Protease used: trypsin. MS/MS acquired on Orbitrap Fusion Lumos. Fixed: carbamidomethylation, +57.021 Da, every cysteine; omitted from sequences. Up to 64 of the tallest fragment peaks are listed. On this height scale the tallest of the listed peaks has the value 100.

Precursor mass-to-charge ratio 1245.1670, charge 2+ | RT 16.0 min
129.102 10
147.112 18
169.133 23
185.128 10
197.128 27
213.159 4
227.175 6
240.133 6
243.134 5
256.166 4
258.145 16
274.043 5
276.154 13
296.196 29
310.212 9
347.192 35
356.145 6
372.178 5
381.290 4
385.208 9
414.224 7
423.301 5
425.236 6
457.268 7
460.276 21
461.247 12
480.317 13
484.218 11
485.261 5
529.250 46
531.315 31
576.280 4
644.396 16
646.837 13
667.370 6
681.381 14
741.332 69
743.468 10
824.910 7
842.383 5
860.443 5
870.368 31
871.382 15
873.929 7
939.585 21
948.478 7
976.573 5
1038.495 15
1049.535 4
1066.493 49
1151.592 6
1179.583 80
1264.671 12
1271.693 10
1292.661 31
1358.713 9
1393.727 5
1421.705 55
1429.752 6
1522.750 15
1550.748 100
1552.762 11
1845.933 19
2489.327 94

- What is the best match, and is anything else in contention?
  * AWRDPDEPVLLEEPVVLALAEK: 99%

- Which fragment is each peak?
  129.102  y1-H2O+
147.112  y1+
169.133  PV-CO internal
185.128  LA internal
197.128  PV internal
213.159  VL internal
227.175  LL internal
243.134  LE internal
256.166  ALA internal
258.145  y2-H2O+
276.154  y2+
296.196  PVV internal
310.212  PVL internal
347.192  y3+
356.145  EEP internal
372.178  LEE internal
385.208  ALAE internal
414.224  b3+
425.236  EPVV internal
460.276  y4+
480.317  PVVLA internal
485.261  LLEE internal
529.250  b4+
531.315  y5+
644.396  y6+
646.837  b11++
681.381  PVLLEE internal
741.332  b6+
743.468  y7+
842.383  a7+
870.368  b7+
873.929  b15++
939.585  y9+
1038.495  a9+
1066.493  b9+
1179.583  b10+
1264.671  a11+
1292.661  b11+
1421.705  b12+
1522.750  a13+
1550.748  b13+
1845.933  b16+
2489.327  parent+